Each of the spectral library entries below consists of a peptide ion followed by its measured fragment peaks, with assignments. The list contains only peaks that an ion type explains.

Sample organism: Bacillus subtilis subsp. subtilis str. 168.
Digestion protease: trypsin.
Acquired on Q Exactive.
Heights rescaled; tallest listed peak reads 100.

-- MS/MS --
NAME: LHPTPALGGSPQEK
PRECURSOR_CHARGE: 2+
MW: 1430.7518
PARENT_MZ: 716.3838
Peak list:
110.072,19% imm(H);
129.102,2% y1-H2O;
141.102,3% internal-PA-CO;
169.097,4% internal-PA;
171.113,4% internal-LG;
199.108,4% internal-PT;
223.156,24% a2;
251.150,100% b2;
282.178,2% internal-PAL;
355.161,2% internal-PQE;
501.268,12% y4;
645.323,2% y6;
702.337,6% y7;
815.420,7% y8;
886.455,1% y9;
983.518,21% y10;
1084.553,2% y11;
1163.594,4% y12-H2O;
1181.614,57% y12
Match probability: 0.99

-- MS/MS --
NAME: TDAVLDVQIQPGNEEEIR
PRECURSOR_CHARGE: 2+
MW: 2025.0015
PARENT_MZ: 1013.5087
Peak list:
143.118,4% internal-AV-CO;
171.113,4% internal-AV;
175.119,9% y1;
217.082,17% b2;
228.134,4% internal-VQ;
242.149,3% internal-QI;
270.108,2% b3-H2O;
286.140,5% internal-DAV;
288.119,55% b3;
288.203,8% y2;
328.186,7% internal-VLD;
343.162,4% internal-DVQ;
359.192,12% a4;
387.188,27% b4;
417.247,2% y3;
456.247,5% internal-LDVQ;
472.276,2% a5;
482.257,2% b5-H2O;
500.272,5% b5;
546.288,4% y4;
597.286,6% b6-H2O;
615.303,13% b6;
696.357,2% b7-H2O;
714.362,8% b7;
824.411,2% b8-H2O;
842.418,8% b8;
846.391,3% y7;
926.420,2% y8-NH3;
943.450,100% y8;
955.509,3% b9;
1053.506,5% y9-H2O;
1054.482,16% y9-NH3;
1071.505,31% y9;
1184.587,28% y10;
1294.636,11% y11-H2O;
1312.649,37% y11;
1411.729,9% y12
Match probability: 0.99

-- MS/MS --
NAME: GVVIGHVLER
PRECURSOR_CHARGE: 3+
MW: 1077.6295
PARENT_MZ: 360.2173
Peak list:
110.072,11% imm(H);
129.102,100% a2;
157.097,11% b2;
167.093,8% internal-GH-CO;
175.119,21% y1;
185.165,29% internal-VI-CO;
195.088,20% internal-GH;
209.140,4% internal-HV-CO;
213.159,4% internal-VI;
237.135,2% internal-HV;
294.154,7% internal-GHV;
304.160,2% y2;
308.171,5% internal-IGH;
407.241,2% internal-VIGH;
412.242,4% y7 2+;
417.245,17% y3;
516.313,25% y4;
653.374,10% y5;
710.395,45% y6
Match probability: 0.99